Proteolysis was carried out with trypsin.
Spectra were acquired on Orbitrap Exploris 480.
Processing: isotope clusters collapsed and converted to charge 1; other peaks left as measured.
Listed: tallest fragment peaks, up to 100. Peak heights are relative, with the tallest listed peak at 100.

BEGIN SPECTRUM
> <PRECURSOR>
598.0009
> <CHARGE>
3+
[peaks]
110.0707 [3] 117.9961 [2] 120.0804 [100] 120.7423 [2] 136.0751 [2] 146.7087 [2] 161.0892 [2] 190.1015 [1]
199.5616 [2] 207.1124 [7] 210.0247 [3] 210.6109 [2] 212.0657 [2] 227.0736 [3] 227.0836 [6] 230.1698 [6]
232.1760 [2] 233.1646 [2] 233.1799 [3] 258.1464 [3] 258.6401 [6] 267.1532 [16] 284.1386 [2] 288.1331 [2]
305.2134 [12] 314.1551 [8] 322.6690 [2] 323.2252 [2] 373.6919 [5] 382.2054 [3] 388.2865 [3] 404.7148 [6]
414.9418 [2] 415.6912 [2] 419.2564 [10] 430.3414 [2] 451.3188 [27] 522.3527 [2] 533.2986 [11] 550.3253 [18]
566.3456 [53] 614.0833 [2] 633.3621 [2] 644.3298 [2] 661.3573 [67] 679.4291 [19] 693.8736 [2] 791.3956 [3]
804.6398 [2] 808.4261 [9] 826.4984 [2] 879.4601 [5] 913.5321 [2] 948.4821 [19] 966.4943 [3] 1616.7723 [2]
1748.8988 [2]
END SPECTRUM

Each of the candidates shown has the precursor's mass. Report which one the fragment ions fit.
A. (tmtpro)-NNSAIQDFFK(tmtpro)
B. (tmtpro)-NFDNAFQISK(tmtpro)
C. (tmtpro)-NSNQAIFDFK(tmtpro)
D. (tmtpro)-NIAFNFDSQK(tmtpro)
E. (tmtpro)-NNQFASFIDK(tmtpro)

Answer: E

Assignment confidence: very high
Identified fragments:
immonium F	120.0804
b3	661.3573
y2	566.3456
y1	451.3188
b6-18	948.4821
y3	679.4291
cleaved tag	305.2134
b2	533.2986
b1	419.2564
b4	808.4261
b5	879.4601
b6	966.4943
b4-17	791.3956
b3-17	644.3298
a3	633.3621
y5	913.5321
y4	826.4984